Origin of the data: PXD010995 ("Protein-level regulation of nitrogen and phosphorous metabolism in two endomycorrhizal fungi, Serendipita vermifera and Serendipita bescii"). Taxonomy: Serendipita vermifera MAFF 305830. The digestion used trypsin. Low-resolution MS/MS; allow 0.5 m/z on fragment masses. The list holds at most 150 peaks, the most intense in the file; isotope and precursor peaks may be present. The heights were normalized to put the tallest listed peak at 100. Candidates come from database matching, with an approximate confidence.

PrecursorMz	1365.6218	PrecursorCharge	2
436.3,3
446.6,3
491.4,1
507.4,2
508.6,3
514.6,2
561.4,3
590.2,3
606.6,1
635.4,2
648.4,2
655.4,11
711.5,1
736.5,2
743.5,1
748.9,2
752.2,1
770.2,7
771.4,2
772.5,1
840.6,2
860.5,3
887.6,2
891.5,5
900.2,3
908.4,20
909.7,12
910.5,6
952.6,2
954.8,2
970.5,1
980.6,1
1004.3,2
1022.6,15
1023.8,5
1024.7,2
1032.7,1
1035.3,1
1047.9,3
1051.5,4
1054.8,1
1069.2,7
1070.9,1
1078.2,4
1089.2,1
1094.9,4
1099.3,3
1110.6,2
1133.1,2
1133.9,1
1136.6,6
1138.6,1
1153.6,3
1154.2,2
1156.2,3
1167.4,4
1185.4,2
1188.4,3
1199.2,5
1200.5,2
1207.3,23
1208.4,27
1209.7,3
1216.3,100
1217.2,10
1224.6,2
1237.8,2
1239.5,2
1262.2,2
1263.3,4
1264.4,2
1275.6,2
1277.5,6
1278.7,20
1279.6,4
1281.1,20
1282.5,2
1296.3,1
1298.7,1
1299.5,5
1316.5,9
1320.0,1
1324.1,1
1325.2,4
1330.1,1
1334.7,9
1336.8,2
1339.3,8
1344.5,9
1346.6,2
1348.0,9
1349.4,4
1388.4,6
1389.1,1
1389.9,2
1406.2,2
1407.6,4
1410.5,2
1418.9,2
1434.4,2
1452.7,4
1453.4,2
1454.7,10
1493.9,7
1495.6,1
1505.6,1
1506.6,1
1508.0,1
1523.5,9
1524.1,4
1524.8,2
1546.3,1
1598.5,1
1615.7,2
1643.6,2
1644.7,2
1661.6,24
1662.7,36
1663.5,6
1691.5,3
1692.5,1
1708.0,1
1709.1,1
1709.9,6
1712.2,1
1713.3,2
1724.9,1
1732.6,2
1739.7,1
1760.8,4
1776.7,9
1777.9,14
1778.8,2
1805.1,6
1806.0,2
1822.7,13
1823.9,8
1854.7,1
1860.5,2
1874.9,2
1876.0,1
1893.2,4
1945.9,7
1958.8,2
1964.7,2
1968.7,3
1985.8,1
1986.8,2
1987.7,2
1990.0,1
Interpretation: AVEPGAVTNDDPASQAGQNPYSDVDGR
Estimated confidence: 0.99
Elemental formula: C112H172N34O46
Calculated monoisotopic mass: 2729.2165 Da
Precursor mass error: +4.6 ppm
Explained intensity: 40%
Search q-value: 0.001
Protein match: Glyoxal oxidase (M408DRAFT_77965, A0A0C3AT25)
Position in protein: 129-155
Protein's organism: Serendipita vermifera
Measured neutral mass: 2729.229 Da
Annotated peaks: b5-H2O+ = 436.3 | b6-H2O+ = 507.4 | y8+ = 908.4 | y9+ = 1022.6 | y9+ 13C = 1023.8 | b11-H2O+ = 1051.5 | y23++ = 1167.4 | y11+ = 1207.3 | y24++ = 1216.3 | y12+ = 1278.7 | y12+ 13C = 1279.6 | y25++ = 1281.1 | y13-H2O+ = 1388.4 | b15+ = 1452.7 | b16+ = 1523.5 | y16+ = 1661.6 | b18-NH3+ = 1691.5 | b18-NH3+ 13C = 1692.5 | y17+ = 1776.7 | b19+ = 1822.7 | b19+ 13C = 1823.9